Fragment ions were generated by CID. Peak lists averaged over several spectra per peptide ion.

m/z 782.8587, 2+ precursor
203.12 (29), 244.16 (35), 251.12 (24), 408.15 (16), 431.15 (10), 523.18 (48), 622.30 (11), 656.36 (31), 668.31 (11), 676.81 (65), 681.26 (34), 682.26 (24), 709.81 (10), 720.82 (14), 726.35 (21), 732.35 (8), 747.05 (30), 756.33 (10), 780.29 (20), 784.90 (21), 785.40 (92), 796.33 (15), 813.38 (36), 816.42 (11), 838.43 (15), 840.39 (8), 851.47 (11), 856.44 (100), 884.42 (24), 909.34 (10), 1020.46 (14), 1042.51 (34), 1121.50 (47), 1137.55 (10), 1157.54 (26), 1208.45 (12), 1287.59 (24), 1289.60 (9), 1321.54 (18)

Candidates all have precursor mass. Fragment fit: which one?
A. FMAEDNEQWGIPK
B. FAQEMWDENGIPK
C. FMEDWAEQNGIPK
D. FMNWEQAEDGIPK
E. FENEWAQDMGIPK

C (FMEDWAEQNGIPK). Number of matched b and y ions: 3 for A, 3 for B, 12 for C, 3 for D and 3 for E.

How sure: high, 99%
Labelled peaks: [(244.16, "y2"), (251.12, "a2"), (408.15, "b3"), (431.15, "internal EDW"), (523.18, "b4"), (656.36, "y6"), (780.29, "b6"), (785.40, "y7"), (838.43, "y8-H2O"), (856.44, "y8"), (909.34, "b7"), (1042.51, "y9"), (1157.54, "y10"), (1208.45, "b10"), (1321.54, "b11")]